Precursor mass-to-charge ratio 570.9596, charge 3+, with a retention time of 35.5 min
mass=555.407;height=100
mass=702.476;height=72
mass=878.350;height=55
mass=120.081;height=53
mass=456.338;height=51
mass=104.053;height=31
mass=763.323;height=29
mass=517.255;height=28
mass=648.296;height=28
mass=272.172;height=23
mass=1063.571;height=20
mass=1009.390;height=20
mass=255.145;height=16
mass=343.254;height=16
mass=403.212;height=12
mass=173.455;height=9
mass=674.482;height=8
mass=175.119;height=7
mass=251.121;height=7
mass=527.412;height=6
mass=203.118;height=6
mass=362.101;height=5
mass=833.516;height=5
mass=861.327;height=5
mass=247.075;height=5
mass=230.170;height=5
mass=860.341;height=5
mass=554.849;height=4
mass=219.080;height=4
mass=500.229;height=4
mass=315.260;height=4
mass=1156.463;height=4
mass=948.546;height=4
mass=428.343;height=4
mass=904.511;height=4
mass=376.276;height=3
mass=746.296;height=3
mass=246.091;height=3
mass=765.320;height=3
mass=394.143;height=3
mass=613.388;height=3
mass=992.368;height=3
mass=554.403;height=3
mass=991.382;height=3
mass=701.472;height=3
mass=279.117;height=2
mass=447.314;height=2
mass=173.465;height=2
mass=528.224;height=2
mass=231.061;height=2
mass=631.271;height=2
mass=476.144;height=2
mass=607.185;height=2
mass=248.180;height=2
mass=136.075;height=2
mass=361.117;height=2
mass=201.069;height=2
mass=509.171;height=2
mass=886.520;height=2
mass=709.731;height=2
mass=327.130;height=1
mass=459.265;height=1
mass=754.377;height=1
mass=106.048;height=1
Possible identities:
#1 [TMT6plex]-LLVFMDDMNMPR (near certain, 99%)
Modified residues: a TMT 6/10/11-plex tag on the N-terminus | Elemental formula: C72[13C]4H124N17[15N]O20S3 | Share of listed intensity explained: 92% | Species: Homo sapiens | Measured neutral mass: 1709.857 Da | Order not fixed by the main ion series: none
What each peak is:
mass=555.407;height=100 <b3>
mass=702.476;height=72 <b4>
mass=878.350;height=55 <y7>
mass=120.081;height=53 <immonium F>
mass=456.338;height=51 <b2>
mass=104.053;height=31 <immonium M>
mass=763.323;height=29 <y6>
mass=517.255;height=28 <y4>
mass=648.296;height=28 <y5>
mass=272.172;height=23 <y2>
mass=1063.571;height=20 <b7>
mass=1009.390;height=20 <y8>
mass=255.145;height=16 <y2-17>
mass=343.254;height=16 <b1>
mass=403.212;height=12 <y3>
mass=173.455;height=9 <unassigned>
mass=674.482;height=8 <a4>
mass=175.119;height=7 <y1>
mass=251.121;height=7 <internal FM-28>
mass=527.412;height=6 <a3>
mass=203.118;height=6 <unassigned>
mass=362.101;height=5 <internal MDD>
mass=833.516;height=5 <b5>
mass=861.327;height=5 <y7-17>
mass=247.075;height=5 <internal MD>
mass=230.170;height=5 <cleaved tag>
mass=860.341;height=5 <y7-18>
mass=554.849;height=4 <unassigned>
mass=219.080;height=4 <internal MD-28>
mass=500.229;height=4 <y4-17>
mass=315.260;height=4 <a1>
mass=1156.463;height=4 <y9>
mass=948.546;height=4 <b6>
mass=428.343;height=4 <a2>
mass=904.511;height=4 <unassigned>
mass=376.276;height=3 <unassigned>
mass=746.296;height=3 <y6-17>
mass=246.091;height=3 <internal MN>
mass=765.320;height=3 <unassigned>
mass=394.143;height=3 <internal FMD>
mass=613.388;height=3 <unassigned>
mass=992.368;height=3 <y8-17>
mass=554.403;height=3 <unassigned>
mass=991.382;height=3 <y8-18>
mass=701.472;height=3 <unassigned>
mass=279.117;height=2 <internal FM>
mass=447.314;height=2 <unassigned>
mass=173.465;height=2 <unassigned>
mass=528.224;height=2 <unassigned>
mass=231.061;height=2 <internal DD>
mass=631.271;height=2 <y5-17>
mass=476.144;height=2 <internal DDMN>
mass=607.185;height=2 <unassigned>
mass=248.180;height=2 <unassigned>
mass=136.075;height=2 <unassigned>
mass=361.117;height=2 <internal DMN>
mass=201.069;height=2 <unassigned>
mass=509.171;height=2 <internal FMDD>
mass=886.520;height=2 <unassigned>
mass=709.731;height=2 <unassigned>
mass=327.130;height=1 <unassigned>
mass=459.265;height=1 <unassigned>
mass=754.377;height=1 <unassigned>
mass=106.048;height=1 <unassigned>

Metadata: Sample organism: Homo sapiens. Sample details: material: sperm from semen; clinical group: normal. The sample was digested using trypsin. For these measurements the instrument was Orbitrap Fusion and fragmentation was done by HCD.